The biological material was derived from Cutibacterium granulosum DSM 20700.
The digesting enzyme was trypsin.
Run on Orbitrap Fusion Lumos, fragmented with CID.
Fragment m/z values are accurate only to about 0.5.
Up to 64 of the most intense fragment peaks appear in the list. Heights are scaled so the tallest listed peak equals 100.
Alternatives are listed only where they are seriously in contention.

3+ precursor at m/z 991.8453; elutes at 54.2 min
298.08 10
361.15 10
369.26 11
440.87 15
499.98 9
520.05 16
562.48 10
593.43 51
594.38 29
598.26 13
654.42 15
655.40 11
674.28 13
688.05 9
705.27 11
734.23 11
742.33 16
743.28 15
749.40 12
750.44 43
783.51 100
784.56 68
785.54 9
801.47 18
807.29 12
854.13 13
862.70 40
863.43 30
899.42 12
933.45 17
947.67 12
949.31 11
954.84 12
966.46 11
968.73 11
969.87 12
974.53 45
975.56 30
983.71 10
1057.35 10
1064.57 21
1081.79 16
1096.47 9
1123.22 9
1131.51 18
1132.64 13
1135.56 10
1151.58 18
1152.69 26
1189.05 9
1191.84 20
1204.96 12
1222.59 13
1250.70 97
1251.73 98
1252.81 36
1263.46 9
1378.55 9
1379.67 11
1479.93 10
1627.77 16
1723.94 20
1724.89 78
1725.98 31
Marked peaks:
ion	m/z
y5	593.43
y7	801.47
y15	1723.94
y15++	862.70
y17++	947.67
y20++	1096.47
b6	654.42
b7	783.51
b8++	440.87
b12	1250.70
b13++	674.28
b8-NH3	863.43
b9-H2O	933.45
b11 or y21-H2O++	1151.58
Rank 1: RLEAALEPAEAVPFTDEDFAAHPHLVK (prob. 0.99)
Calculated mass: 2972.5032 Da
Share of listed intensity explained: 32%
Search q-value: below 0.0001
From protein: Proline--tRNA ligase (proS, U1F940)
Location: 319-345
Protein's organism: Cutibacterium granulosum
Measured neutral mass: 2972.514 Da
Stretches of unproven order: R1-L6, A9-E10, A11-V12, F14-A20, A21-H22, P23-K27